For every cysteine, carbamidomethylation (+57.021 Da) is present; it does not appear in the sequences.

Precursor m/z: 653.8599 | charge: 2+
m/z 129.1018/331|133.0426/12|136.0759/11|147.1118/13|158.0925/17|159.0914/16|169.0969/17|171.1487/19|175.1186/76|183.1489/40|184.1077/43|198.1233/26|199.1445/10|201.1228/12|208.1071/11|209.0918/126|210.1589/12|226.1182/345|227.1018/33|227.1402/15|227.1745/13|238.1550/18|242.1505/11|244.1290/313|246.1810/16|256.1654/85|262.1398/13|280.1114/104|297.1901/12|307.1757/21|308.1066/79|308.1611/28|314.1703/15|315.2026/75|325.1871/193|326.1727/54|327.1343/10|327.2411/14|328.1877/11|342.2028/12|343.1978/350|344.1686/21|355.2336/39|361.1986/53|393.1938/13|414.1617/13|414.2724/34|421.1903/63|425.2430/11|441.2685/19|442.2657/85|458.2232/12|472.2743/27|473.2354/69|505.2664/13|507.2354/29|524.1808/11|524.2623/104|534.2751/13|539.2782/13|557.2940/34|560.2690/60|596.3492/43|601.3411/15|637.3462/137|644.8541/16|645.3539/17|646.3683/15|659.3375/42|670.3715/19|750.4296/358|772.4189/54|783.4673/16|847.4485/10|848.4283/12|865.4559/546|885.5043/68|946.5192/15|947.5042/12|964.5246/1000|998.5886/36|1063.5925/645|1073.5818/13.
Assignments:
  136.0759 Y immonium
  158.0925 y1-NH3
  159.0914 W immonium
  171.1487 internal-VV-CO
  175.1186 y1
  199.1445 internal-VV
  226.1182 b2-H2O
  227.1018 b2-NH3
  227.1745 internal-LL
  244.1290 b2
  314.1703 internal-VVD
  315.2026 a3
  325.1871 b3-H2O
  326.1727 b3-NH3
  327.2411 internal-KVV
  328.1877 internal-VDL
  342.2028 internal-DLL
  343.1978 b3
  344.1686 y2-NH3
  361.1986 y2
  414.2724 a4
  425.2430 b4-NH3
  441.2685 internal-VDLL
  442.2657 b4
  505.2664 internal-DLLY
  507.2354 y3-NH3
  524.2623 y3
  539.2782 b5-H2O
  557.2940 b5
  596.3492 y9^2
  637.3462 y4
  644.8541 precursor-H2O^2
  645.3539 precursor-NH3^2
  670.3715 b6
  750.4296 y5
  783.4673 b7
  847.4485 y6-H2O
  848.4283 y6-NH3
  865.4559 y6
  946.5192 b8
  947.5042 y7-NH3
  964.5246 y7
  1063.5925 y8
Top candidate: DKVVDLLYWR, probability 99%
Modified residues: none
Formula: C62H95N15O16
Precursor mass error: -2.2 ppm
Matched intensity: 75%
Bonds covered: 9 of 9
Protein's organism: Homo sapiens
Precursor neutral mass: 1305.705 Da
Residues the ladder does not order: none

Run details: Biological source: Homo sapiens. Conditions of this sample: material: retinal pigment epithelium, organelle-enriched fraction; clinical group: early AMD (Minnesota Grading System stage 2). Digestion protease: trypsin. Spectra were acquired on Orbitrap Fusion Lumos.